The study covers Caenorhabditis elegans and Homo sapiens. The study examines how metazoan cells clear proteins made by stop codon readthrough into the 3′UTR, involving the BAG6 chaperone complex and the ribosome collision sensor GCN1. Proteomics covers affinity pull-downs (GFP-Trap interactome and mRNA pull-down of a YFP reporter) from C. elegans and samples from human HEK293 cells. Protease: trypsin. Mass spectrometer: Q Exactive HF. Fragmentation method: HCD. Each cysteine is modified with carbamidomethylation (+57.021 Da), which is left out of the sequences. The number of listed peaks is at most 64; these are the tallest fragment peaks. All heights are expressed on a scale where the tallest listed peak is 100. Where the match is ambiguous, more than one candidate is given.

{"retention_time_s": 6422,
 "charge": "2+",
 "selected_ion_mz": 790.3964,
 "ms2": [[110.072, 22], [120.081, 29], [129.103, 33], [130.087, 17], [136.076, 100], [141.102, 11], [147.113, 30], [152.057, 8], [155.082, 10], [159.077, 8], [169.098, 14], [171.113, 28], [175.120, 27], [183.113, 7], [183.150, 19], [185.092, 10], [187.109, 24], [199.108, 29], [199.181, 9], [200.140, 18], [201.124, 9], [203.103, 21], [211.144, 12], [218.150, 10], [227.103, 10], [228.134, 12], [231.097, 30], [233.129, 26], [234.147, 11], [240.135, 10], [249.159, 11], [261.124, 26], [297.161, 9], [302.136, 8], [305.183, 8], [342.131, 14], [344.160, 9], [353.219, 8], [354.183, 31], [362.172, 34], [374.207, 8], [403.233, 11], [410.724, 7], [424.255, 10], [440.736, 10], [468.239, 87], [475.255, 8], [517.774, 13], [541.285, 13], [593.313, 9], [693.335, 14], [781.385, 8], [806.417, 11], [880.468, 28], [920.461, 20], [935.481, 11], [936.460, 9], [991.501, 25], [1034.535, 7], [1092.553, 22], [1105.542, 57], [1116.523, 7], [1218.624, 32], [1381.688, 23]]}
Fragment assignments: 120.081 [Imm-F], 136.076 [Imm-Y], 171.113 [a2], 175.120 [y1], 199.108 [b2], 344.160 [b3-H2O], 362.172 [b3], 374.207 [int PYL], 475.255 [b4], 693.335 [y5], 806.417 [y6], 920.461 [y7], 991.501 [y8], 1105.542 [y9], 1218.624 [y10], 1381.688 [y11]
Match: TPYLNANINEFQR 99%
Molecular formula: C70H106N20O22 | Precursor error: -0.5 ppm | Cleavages seen: 8 of 12 | Source protein: CYtochrome P450 family (cyp-34a8, O44658) | Residues: 356-368 | Species: Caenorhabditis elegans | Observed mass: 1578.778 Da | Order taken from the database: T1-P2, N9-Q12